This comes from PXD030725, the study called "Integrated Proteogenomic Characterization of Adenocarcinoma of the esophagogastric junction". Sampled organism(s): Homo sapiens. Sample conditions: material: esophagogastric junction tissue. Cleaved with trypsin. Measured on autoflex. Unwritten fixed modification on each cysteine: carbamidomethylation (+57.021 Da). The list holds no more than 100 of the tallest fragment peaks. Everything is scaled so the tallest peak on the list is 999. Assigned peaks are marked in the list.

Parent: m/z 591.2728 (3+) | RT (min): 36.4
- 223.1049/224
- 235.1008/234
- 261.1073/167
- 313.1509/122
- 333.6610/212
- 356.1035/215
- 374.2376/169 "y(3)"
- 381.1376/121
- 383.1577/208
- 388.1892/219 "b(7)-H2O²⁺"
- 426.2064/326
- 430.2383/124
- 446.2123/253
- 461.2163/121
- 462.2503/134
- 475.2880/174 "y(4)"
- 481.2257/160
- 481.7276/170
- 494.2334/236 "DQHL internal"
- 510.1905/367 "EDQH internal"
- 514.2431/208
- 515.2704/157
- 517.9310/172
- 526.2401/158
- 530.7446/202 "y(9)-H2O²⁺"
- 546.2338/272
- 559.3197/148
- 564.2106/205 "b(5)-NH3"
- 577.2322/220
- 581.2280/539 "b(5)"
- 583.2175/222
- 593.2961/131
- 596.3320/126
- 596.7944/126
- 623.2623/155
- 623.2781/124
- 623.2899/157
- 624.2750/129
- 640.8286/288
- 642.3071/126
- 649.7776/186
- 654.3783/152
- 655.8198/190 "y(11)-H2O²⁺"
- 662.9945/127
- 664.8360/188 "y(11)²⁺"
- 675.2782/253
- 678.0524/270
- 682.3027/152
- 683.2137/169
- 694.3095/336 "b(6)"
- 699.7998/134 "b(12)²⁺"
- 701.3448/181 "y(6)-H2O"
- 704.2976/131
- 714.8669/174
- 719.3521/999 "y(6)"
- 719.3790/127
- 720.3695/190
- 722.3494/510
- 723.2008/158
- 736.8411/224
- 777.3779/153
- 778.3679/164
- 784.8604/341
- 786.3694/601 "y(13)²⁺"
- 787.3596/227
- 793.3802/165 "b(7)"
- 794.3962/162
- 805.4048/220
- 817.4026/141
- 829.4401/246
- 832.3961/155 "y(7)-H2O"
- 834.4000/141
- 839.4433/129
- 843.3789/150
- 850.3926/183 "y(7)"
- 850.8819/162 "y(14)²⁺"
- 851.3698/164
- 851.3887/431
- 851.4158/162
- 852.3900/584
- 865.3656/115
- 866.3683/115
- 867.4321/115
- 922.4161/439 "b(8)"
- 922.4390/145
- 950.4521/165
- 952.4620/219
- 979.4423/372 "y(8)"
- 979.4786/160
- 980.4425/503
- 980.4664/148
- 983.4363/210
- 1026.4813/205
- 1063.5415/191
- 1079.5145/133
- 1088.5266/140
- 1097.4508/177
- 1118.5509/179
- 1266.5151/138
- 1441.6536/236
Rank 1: AEDQHLVEMEDTLNK
Reliability: 0.99
Mods: none | Elemental formula: C73H118N20O29S | Theoretical neutral mass: 1770.8094 Da | Mass error: -7.2 ppm | Cleavages seen: 10 of 14 | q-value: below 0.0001 | Protein: CAP-Gly domain-containing linker protein 1 (CLIP1, P30622) | Position in protein: 720-734 | Protein's organism: Homo sapiens | Observed mass: 1770.797 Da